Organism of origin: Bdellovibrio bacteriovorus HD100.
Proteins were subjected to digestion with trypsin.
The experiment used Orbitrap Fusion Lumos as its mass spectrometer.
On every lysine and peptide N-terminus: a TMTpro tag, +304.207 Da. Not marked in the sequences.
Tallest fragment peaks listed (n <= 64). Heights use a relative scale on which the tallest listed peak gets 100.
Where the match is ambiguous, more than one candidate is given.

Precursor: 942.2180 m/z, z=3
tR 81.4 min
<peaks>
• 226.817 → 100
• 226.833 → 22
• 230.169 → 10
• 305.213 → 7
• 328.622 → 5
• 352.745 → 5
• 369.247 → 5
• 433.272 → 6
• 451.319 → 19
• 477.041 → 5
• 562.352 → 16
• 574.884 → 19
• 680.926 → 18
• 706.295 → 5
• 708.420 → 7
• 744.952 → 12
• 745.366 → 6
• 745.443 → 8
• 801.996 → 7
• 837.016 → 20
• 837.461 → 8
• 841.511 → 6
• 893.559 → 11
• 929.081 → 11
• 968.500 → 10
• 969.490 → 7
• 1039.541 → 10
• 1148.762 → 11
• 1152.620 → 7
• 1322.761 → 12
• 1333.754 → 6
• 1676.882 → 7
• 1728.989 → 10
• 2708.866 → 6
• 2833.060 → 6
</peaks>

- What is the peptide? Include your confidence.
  {"QGLLKPDQLALAMEEQK": "99%"}

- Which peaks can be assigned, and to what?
  305.213 -> tag ion, 369.247 -> internal-LALA, 433.272 -> b1, 451.319 -> y1, 562.352 -> y2-NH3, 574.884 -> b5²⁺, 680.926 -> b7²⁺, 708.420 -> y3, 744.952 -> b8²⁺, 837.016 -> b10²⁺, 837.461 -> y4, 893.559 -> b11²⁺, 929.081 -> b12²⁺, 968.500 -> y5, 1039.541 -> y6, 1148.762 -> b5, 1152.620 -> y7, 1676.882 -> y12

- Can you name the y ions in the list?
  y1, y3, y4, y5, y6, y7 and y12.